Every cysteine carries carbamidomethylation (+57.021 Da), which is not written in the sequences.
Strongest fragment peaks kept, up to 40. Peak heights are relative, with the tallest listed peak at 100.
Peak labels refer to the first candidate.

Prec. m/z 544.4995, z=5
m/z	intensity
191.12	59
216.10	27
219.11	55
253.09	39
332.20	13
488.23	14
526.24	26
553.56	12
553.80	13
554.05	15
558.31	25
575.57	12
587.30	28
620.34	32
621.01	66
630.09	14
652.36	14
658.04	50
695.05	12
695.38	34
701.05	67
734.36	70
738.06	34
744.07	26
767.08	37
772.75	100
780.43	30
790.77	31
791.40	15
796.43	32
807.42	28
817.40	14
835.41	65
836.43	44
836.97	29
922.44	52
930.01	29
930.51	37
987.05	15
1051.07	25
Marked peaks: y(13)++ 780.43 | y(14)++ 836.97 | y(14)+++ 558.31 | y(15)++ 930.01 | y(15)+++ 620.34 | y(16)+++ 658.04 | y(17)++ 1051.07 | y(17)+++ 701.05 | y(19)+++ 772.75 | y(20)+++ 796.43 | b(3) 332.20 | y(15)++ isotope 930.51
Proposed peptides:
1. ALFASQELWLNHRQTHLRATPTK: good
Elemental formula: C122H192N38O33
Error: +3.6 ppm
Cleavages seen: 7 of 22
Organism: Homo sapiens
Observed mass: 2717.461 Da
Residues whose order the peaks leave open: A1-F3, S5-Q6, N11-K23

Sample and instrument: Sampled organism(s): Homo sapiens. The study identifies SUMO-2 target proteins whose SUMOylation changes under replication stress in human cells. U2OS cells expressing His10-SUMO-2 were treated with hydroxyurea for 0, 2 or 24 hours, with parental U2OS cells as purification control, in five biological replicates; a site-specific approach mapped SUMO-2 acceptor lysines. Recorded for this sample: strain: U2OS; extract: His10-SUMO-2 conjugate purification (denaturing). Proteolysis: trypsin. Fragmentation by HCD.